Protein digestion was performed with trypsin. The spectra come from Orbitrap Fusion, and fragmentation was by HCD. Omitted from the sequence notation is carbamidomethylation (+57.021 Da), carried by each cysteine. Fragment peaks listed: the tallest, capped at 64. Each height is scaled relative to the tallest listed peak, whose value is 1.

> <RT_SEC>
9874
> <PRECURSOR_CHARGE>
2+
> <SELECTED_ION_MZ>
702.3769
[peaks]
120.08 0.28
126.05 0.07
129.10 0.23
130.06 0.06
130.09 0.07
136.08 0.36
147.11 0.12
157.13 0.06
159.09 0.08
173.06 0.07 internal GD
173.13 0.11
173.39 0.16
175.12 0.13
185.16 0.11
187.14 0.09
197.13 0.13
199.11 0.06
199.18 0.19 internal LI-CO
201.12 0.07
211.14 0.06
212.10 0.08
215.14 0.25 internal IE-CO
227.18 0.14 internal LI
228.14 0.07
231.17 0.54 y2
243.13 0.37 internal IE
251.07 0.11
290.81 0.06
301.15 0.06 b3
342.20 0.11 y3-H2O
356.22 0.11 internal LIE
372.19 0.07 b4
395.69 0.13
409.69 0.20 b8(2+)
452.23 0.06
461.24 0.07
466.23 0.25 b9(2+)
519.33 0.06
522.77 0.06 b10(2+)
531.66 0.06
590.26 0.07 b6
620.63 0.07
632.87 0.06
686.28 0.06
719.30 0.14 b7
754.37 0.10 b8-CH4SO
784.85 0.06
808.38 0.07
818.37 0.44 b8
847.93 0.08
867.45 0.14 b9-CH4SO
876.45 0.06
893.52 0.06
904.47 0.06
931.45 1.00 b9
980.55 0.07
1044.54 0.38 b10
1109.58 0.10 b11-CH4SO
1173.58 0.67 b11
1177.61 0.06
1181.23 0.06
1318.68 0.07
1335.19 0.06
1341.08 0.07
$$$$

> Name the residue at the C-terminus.
Valine, written V.

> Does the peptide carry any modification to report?
Yes, the peptide carries oxidation on M6.

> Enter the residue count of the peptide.
It has 13 residues.

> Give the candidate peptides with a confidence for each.
KGDAAM[+15.9949]EVLIELV
Assignment confidence: near certain, 99%
Alternatives: n/a

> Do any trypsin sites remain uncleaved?
1 missed: after K1.

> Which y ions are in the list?
y2.